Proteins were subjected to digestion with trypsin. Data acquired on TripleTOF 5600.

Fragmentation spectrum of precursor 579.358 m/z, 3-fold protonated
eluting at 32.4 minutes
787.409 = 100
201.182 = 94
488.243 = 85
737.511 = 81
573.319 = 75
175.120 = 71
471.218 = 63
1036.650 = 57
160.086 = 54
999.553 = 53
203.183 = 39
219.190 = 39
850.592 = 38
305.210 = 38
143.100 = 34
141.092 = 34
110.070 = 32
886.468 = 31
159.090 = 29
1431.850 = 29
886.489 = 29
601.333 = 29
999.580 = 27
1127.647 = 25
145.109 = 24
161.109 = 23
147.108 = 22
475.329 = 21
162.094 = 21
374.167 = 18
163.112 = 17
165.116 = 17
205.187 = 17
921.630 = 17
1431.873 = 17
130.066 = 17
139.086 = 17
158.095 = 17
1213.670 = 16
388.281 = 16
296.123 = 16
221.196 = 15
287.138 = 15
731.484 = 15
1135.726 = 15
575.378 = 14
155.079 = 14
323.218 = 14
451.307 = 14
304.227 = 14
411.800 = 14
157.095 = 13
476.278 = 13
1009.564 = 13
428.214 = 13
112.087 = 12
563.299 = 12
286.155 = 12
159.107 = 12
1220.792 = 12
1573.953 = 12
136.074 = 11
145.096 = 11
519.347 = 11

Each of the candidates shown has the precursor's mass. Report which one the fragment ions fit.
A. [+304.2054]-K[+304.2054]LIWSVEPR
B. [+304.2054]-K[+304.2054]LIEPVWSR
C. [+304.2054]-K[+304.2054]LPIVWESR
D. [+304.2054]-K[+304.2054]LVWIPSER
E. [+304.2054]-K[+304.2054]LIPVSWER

Answer: D
b and y ions that find a matching peak: 6 for A, 5 for B, 5 for C, 10 for D and 5 for E.

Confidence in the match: confident
Peaks accounted for:
112.087 immonium R-NH3
158.095 y1-NH3
159.090 immonium W
175.120 y1
286.155 y2-H2O
287.138 y2-NH3
305.210 intact tag
374.167 y3-NH3
471.218 y4-NH3
475.329 b3 2+
488.243 y4
601.333 y5
737.511 b1
787.409 y6
850.592 b2
886.468 y7
999.553 y8
1135.726 b4